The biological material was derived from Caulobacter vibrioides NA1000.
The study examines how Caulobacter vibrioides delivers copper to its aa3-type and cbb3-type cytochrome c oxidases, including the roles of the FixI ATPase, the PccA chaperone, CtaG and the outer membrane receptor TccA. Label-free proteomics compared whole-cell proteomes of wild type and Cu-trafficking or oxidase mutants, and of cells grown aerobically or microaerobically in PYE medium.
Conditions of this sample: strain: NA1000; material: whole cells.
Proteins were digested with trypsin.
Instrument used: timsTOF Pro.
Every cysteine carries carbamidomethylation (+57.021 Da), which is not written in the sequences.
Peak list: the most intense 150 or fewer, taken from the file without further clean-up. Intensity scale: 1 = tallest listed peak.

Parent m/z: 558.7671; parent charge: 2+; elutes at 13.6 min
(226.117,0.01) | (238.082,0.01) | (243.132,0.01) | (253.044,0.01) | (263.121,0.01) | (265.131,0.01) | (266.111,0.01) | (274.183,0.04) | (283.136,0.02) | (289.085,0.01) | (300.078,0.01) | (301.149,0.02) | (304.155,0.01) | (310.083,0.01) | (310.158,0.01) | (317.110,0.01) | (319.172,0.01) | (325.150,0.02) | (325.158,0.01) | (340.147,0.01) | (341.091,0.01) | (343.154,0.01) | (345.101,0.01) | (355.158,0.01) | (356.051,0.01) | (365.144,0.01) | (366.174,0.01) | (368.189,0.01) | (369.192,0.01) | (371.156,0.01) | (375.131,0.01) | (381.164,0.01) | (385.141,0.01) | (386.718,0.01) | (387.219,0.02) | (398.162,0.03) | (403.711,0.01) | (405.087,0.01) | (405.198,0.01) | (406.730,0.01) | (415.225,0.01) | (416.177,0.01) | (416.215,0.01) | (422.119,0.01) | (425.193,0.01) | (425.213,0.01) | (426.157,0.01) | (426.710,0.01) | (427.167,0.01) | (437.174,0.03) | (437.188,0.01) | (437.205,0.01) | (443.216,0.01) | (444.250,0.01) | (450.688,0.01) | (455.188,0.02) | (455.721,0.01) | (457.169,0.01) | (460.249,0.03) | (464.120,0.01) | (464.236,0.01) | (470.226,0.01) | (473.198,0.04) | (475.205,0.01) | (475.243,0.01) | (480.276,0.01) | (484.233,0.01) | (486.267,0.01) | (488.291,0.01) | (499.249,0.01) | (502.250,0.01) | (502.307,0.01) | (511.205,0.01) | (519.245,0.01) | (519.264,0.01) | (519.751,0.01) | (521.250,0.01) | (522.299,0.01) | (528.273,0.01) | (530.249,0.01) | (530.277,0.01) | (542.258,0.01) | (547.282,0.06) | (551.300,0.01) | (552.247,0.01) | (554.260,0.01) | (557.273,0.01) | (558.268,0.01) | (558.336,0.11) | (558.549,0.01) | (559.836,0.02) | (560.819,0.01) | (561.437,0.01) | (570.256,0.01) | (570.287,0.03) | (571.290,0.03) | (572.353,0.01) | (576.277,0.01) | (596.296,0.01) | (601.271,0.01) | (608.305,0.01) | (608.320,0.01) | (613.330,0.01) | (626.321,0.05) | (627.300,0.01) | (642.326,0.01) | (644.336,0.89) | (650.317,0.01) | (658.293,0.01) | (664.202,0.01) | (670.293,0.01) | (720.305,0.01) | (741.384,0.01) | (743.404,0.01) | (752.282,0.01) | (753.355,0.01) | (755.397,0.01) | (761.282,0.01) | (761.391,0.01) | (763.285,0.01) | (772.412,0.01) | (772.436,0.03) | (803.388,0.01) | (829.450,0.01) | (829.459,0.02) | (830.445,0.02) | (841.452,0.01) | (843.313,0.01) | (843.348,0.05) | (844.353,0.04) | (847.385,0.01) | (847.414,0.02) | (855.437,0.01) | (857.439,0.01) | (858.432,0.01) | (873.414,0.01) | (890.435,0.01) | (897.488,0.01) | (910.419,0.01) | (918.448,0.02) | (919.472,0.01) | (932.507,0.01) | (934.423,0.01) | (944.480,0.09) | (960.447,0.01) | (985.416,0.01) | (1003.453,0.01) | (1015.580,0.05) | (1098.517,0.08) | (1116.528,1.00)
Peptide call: GDDGKPSGEVR
Match confidence: 99%
Calculated mass: 1115.5207 Da | Backbone bonds with an ion: 8 of 10 | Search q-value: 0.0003 | Source protein: NAD-specific glutamate dehydrogenase GdhZ (gdhZ, A0A0H3C571) | Protein's organism: Caulobacter vibrioides
Marked peaks: 274.18 y2+ +VR, 460.25 y4+ +GE, 547.28 y5+ +S, 644.34 y6+ +P, 772.44 y7+ +K, 386.72 y7++, 829.45 y8+ +G, 415.23 y8++, 944.48 y9+ +D, 530.25 y10++ +D, 345.10 b4+, 473.20 b5+ +K, 570.26 b6+ +P, 843.35 b9+ +SGE, 443.22 y4-NH3+, 626.32 y6-H2O+, 627.30 y6-NH3+, 755.40 y7-NH3+, 464.24 y9-NH3++, 521.25 y10-H2O++, 455.19 b5-H2O+, 552.25 b6-H2O+, 317.11 a4+, 542.26 a6+, 1116.53 prec+, 301.15 internal DGK, 371.16 internal PSGE, 416.18 internal DDGK, 470.23 internal PSGEV, 844.35 b9+ iso1